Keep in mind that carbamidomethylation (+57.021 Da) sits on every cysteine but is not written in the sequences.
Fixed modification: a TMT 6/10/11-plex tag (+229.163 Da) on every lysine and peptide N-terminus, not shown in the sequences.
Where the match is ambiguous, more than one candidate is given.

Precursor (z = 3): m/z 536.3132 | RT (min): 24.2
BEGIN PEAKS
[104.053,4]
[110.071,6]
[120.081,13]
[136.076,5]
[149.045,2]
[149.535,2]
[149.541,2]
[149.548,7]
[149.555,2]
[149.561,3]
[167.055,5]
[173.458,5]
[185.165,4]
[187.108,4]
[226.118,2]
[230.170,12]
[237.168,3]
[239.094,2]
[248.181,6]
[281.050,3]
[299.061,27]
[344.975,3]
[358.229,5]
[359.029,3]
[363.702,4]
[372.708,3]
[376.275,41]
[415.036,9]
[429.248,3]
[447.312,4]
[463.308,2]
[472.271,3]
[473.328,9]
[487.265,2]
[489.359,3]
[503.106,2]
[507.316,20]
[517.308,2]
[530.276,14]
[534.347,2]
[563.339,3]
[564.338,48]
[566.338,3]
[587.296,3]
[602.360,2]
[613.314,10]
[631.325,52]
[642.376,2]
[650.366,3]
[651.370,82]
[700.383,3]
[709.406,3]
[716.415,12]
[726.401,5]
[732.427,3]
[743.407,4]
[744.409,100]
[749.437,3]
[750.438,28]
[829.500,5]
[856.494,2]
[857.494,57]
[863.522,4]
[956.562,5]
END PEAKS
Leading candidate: QGDTILVSGMK, probability 99%
Theoretical neutral mass: 1605.9166 Da; Precursor mass error: +0.7 ppm; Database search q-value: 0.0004; Protein: Nuclear pore membrane glycoprotein 210 (NUP210, Q8TEM1); Protein's organism: Homo sapiens; Observed mass: 1605.918 Da; Stretches of unproven order: G2-D3
Fragment ions:
  376.275 y1
  507.316 y2
  564.338 y3
  651.370 y4
  750.438 y5
  863.522 y6
  358.229 b1
  530.276 b3
  631.325 b4
  744.409 b5
  857.494 b6
  956.562 b7
  732.427 y5-H2O
  613.314 b4-H2O
  726.401 b5-H2O
  716.415 a5
  829.500 a6
  187.108 VS internal
  104.053 Imm-M
  230.170 tag ion

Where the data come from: The sample comes from Homo sapiens. Sample conditions: material: sperm from semen; clinical group: normal. Cleavage enzyme: trypsin. Measured on Orbitrap Fusion (HCD).